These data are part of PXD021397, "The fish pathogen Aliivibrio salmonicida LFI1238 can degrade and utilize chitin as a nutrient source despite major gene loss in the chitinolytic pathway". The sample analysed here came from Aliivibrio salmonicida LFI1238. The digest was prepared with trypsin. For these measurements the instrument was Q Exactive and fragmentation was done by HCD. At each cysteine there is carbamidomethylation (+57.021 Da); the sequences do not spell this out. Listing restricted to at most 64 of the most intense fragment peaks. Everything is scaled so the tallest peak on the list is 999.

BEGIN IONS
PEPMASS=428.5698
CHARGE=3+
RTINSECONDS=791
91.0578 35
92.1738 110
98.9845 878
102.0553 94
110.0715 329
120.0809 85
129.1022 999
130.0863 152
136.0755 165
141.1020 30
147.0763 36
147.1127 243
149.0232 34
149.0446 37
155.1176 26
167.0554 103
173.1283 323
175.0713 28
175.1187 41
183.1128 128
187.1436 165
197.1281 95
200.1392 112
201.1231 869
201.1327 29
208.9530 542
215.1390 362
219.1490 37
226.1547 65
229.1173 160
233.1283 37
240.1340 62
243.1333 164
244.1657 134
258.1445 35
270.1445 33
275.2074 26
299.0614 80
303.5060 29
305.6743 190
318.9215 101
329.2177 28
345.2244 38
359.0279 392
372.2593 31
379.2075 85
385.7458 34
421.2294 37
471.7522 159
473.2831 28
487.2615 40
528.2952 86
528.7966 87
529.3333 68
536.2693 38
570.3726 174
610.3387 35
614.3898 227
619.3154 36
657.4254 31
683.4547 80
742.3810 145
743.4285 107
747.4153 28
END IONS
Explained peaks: 102.0553 imm. E, 110.0715 imm. H, 129.1022 y1-H2O+, 130.0863 y1-NH3+, 147.1127 y1+, 201.1231 a2+, 229.1173 b2+, 275.2074 y2+, 421.2294 y7++, 471.7522 y8++, 528.2952 y9++, 528.7966 y9++ 13C, 742.3810 y6+
Peptide: DLITVSHNEKK 99%
Chemical formula: C55H94N16O19; Precursor mass error: -0.4 ppm; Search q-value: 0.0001; Organism: Aliivibrio salmonicida; Observed mass: 1282.688 Da; Order not shown by the fragments: D1-L2, S6-E9